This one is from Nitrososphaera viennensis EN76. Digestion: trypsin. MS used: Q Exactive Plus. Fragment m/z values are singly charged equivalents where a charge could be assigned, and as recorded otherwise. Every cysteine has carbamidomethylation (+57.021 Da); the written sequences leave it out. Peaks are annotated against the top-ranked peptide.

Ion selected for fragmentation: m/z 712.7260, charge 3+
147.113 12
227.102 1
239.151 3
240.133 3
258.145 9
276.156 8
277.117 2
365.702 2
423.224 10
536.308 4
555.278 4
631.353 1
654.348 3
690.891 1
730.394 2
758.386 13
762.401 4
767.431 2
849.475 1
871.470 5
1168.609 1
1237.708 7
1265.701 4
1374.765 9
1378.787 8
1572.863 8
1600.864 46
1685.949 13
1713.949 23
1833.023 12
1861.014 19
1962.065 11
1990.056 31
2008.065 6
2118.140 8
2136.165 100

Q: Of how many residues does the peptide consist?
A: 17 residues in total.

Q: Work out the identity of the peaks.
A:
m/z 147.113: y1+
m/z 227.102: PE internal
m/z 239.151: b2-NH3+
m/z 258.145: y2-H2O+
m/z 276.156: y2+
m/z 277.117: FE internal
m/z 423.224: y3+
m/z 536.308: y4+
m/z 730.394: a6+
m/z 758.386: b6+
m/z 762.401: y6+
m/z 871.470: b7+
m/z 1237.708: b10+
m/z 1265.701: y10+
m/z 1374.765: b11+
m/z 1378.787: y11+
m/z 1572.863: a13+
m/z 1600.864: b13+
m/z 1685.949: a14+
m/z 1713.949: b14+
m/z 1833.023: a15+
m/z 1861.014: b15+
m/z 1962.065: a16+
m/z 1990.056: b16+
m/z 2136.165: precursor+

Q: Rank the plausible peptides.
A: VREMIELPLRHPEIFEK (firm, 99%)